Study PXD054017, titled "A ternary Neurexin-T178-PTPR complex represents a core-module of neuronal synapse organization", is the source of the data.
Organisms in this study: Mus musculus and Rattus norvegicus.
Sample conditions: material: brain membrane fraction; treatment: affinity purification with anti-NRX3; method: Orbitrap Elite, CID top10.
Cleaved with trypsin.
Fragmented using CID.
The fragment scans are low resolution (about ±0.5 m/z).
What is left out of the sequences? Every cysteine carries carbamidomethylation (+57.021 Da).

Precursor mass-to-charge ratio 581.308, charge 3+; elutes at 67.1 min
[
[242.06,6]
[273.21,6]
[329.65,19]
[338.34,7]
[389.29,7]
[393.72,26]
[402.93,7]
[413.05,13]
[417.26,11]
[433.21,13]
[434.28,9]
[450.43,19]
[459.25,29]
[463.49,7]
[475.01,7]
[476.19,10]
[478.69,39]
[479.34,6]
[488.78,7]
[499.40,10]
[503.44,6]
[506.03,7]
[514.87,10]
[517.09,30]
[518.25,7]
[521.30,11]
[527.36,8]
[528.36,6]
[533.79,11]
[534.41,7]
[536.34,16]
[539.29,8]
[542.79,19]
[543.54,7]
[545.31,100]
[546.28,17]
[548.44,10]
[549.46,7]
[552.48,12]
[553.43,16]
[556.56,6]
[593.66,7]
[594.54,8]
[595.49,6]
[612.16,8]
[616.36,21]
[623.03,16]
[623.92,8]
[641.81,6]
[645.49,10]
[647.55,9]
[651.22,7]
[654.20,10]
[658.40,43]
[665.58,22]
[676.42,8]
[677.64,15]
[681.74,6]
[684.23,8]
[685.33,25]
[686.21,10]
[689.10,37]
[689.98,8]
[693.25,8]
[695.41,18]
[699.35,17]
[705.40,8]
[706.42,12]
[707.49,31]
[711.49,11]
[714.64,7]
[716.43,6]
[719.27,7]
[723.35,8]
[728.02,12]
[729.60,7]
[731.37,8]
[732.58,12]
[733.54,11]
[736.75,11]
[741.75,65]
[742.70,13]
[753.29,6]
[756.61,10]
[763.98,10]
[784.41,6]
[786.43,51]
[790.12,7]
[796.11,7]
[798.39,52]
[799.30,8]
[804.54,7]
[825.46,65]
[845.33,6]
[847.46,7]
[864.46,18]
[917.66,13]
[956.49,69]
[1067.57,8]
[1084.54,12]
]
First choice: RLFQLQMCEYLIK
Probability correct: 0.99
Lower-ranked matches: -
PTMs: only the fixed ones; Molecular formula: C79H128N20O20S2; Share of listed intensity explained: 45%; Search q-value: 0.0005; Order not fixed by the main ion series: R1-F3
Annotated peaks: b4++ (273.21), a3 (389.29), b6++ (393.72), b3 (417.26), b7-H2O++ (450.43), b7++ (459.25), y7++ (478.69), b4-H2O (527.36), y4 (536.34), b8++ (539.29), y8++ (542.79), b4 (545.31), b4 M+1 (546.28), b5 (658.40), b10++ (685.33), b11++ (741.75), b6 (786.43), b12++ (798.39), y6 (825.46), y7 (956.49), y8 (1084.54)